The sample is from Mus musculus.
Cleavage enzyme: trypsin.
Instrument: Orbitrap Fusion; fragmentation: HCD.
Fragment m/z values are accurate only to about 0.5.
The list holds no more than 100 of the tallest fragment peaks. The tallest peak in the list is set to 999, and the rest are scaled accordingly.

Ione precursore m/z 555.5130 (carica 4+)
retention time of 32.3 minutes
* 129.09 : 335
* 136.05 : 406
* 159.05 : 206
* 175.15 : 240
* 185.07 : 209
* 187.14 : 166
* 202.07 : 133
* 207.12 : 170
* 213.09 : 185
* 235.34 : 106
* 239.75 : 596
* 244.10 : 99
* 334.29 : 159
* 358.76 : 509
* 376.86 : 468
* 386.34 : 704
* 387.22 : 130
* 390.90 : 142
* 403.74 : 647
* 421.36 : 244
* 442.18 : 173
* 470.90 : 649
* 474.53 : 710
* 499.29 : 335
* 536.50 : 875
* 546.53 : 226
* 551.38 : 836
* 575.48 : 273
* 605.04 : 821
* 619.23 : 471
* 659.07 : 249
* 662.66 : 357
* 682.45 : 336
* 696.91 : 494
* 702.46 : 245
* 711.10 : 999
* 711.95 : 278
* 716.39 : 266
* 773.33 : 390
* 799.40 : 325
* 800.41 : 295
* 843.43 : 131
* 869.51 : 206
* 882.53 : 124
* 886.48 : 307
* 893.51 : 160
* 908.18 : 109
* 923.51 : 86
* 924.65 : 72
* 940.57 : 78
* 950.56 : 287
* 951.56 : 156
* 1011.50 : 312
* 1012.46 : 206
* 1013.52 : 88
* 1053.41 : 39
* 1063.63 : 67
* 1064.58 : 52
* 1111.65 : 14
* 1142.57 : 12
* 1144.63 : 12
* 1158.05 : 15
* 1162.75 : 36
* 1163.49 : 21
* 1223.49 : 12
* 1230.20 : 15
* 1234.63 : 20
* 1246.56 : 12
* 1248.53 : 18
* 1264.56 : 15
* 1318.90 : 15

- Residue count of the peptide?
  Peptide length = 17 residues.

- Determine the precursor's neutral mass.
  Subtract 1.00728 from the m/z and multiply the result by 4: 2218.023 Da.

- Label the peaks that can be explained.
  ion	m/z
Y immonium	136.05
y1	175.15
y3^2	239.75
y9^3	403.74
y6^2 or b10-18^3	421.36
y10^3	442.18
y7^2	470.90
y11^3	474.53
y8^2	536.50
precursor-18^4	551.38
y9^2	605.04
b5-17	619.23
y10^2	662.66
b16^3	682.45
y16^3	696.91
y11^2	711.10
b6	799.40
y7-17	923.51
y7	940.57
b8	1011.50
b8 13C	1012.46
y8-18	1053.41

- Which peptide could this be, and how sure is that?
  {"MYRQGYPDHMVFSEFRR": "99%"}

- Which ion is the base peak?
  The peak at m/z 711.10 is y11^2: the last 11 residues (PDHMVFSEFRR), charge 2+.